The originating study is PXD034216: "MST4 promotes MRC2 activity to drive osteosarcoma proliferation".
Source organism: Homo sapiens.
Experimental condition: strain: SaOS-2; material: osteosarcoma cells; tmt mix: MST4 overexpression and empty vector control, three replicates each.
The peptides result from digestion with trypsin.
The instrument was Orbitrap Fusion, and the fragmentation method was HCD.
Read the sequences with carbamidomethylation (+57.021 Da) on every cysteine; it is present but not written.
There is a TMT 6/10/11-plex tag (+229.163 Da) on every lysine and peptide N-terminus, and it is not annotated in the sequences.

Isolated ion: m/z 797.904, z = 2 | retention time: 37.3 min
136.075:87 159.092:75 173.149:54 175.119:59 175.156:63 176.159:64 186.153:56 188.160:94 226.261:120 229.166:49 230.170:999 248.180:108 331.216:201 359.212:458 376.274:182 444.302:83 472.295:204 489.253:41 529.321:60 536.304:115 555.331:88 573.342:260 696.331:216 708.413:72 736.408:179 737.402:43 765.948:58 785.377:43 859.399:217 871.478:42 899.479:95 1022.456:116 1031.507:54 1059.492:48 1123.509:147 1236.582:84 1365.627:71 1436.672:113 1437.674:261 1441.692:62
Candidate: ELTYYCCK (99%)
Mods: only the fixed ones
Calculated mass: 1593.7937 Da
Bonds covered: 7 of 7
From protein: CD59 glycoprotein (CD59, P13987)
Protein's organism: Homo sapiens
Peptide ends: one end was not made by the enzyme
Fragment assignments: y1 at 376.274 | y2 at 536.304 | y3 at 696.331 | y4 at 859.399 | y5 at 1022.456 | y6 at 1123.509 | y7 at 1236.582 | b1 at 359.212 | b2 at 472.295 | b3 at 573.342 | b4 at 736.408 | b5 at 899.479 | b6 at 1059.492 | b3-H2O at 555.331 | a1 at 331.216 | a2 at 444.302 | a4 at 708.413 | a5 at 871.478 | a6 at 1031.507 | imm Y at 136.075 | intact tag at 230.170